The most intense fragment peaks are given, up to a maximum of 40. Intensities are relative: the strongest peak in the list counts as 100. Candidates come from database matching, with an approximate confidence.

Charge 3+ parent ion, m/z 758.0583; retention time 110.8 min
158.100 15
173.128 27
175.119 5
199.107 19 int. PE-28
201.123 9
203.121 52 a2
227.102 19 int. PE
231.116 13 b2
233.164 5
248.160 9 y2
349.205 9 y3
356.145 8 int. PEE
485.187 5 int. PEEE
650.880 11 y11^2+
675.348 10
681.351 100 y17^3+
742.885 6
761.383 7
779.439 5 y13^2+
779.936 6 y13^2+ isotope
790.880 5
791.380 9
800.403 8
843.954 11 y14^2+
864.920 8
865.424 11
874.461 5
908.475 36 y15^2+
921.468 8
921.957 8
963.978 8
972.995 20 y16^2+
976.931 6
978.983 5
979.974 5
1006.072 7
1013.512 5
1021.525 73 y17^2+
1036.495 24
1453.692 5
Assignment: MVPEEEQELRAQLEQLTTK
Assignment confidence: 90%
PTMs: none
Monoisotopic mass: 2271.1417 Da
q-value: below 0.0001
Protein: Retinaldehyde-binding protein 1 (Rlbp1, Q9Z275)
Observed mass: 2271.153 Da
Order not shown by the fragments: M1-V2, Q7-E8, L9-L16, T18-K19

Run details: Derived from Mus musculus. Frozen retinas ground in liquid nitrogen, lysed in SDC buffer, reduced with TCEP, alkylated with chloroacetamide, digested with Lys-C and trypsin, desalted on C18; label-free DDA LC-MS/MS on Q Exactive, MaxQuant/MaxLFQ quantification. Experimental condition: material: retina; genotype: Pde6b rd10 homozygous; health: retinitis pigmentosa model; time: postnatal day 38; setting: dark rearing to postnatal day 28, then cyclic light rearing for 9 days; sex: male. Digested with trypsin. Mass spectrometer: Q Exactive. Fragmentation method: HCD.